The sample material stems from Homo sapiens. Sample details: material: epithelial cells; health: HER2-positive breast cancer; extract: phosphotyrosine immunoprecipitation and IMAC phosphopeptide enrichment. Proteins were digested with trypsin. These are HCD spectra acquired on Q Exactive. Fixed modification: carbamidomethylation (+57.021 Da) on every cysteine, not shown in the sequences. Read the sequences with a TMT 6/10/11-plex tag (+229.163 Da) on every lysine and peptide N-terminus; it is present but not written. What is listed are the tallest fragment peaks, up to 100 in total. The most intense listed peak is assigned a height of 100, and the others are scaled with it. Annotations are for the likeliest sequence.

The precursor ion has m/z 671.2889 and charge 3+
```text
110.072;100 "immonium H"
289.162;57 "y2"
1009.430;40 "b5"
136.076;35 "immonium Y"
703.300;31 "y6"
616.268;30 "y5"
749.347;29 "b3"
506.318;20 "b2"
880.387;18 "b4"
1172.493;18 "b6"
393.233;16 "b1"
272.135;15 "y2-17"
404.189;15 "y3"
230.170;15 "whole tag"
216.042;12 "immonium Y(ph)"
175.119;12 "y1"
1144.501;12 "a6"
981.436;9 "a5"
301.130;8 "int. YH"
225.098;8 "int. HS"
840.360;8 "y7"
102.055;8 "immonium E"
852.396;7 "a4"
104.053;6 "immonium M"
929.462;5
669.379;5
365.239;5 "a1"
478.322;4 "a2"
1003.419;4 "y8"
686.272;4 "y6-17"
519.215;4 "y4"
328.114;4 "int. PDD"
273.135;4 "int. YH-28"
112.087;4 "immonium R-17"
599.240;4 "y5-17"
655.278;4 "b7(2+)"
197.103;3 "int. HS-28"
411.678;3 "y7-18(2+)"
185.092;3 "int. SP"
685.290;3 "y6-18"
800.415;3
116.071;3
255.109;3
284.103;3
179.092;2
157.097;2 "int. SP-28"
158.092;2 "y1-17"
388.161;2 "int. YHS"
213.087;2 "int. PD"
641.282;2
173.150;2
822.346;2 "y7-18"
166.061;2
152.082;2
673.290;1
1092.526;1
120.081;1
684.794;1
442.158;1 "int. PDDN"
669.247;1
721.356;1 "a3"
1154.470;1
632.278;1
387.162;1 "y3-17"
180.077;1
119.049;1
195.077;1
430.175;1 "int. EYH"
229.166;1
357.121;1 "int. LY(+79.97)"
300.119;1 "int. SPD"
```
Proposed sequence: YLY(+79.97)MEYHSPDDNR
Confidence in the match: 95%
Mods: phosphorylation on Y3 | Theoretical neutral mass: 2010.8386 Da | Error: +3.1 ppm | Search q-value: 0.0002 | Protein match: TGF-beta-activated kinase 1 and MAP3K7-binding protein 3 (TAB3, Q8N5C8) | Location: 53-65